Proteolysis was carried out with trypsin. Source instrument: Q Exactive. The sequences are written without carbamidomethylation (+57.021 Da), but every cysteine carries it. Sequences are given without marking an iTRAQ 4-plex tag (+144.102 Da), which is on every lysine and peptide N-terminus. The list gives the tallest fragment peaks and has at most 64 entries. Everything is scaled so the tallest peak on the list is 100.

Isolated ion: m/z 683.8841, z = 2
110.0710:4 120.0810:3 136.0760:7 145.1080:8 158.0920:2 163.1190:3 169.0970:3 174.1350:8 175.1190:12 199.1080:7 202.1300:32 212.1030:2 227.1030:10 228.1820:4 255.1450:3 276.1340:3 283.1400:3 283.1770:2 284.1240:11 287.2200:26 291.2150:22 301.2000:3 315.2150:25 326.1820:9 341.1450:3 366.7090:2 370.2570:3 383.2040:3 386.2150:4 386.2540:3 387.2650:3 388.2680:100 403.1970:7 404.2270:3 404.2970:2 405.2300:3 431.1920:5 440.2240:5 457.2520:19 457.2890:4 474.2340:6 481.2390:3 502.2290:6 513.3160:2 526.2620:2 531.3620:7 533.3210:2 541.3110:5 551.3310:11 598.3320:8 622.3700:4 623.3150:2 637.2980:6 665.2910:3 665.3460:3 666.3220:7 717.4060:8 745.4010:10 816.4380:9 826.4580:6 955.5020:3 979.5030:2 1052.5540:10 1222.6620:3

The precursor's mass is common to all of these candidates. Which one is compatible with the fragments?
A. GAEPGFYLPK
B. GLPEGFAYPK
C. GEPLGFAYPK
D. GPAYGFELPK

GLPEGFAYPK, labeled B. Per candidate, the matched b and y ions number 4 for A, 14 for B, 11 for C and 4 for D.

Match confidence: very strong
Peak annotations:
| m/z | ion |
|---|---|
| 120.0810 | imm. F |
| 136.0760 | imm. Y |
| 145.1080 | tag ion |
| 174.1350 | a1 |
| 199.1080 | int PE-28 |
| 202.1300 | b1 |
| 227.1030 | int PE |
| 276.1340 | int GFA |
| 284.1240 | int PEG |
| 287.2200 | a2 |
| 291.2150 | y1 |
| 315.2150 | b2 |
| 370.2570 | y2-18 |
| 388.2680 | y2 |
| 431.1920 | int PEGF |
| 502.2290 | int PEGFA |
| 513.3160 | a4 |
| 533.3210 | y3-18 |
| 541.3110 | b4 |
| 551.3310 | y3 |
| 598.3320 | b5 |
| 622.3700 | y4 |
| 665.2910 | int PEGFAY |
| 717.4060 | a6 |
| 745.4010 | b6 |
| 816.4380 | b7 |
| 826.4580 | y6 |
| 955.5020 | y7 |
| 979.5030 | b8 |
| 1052.5540 | y8 |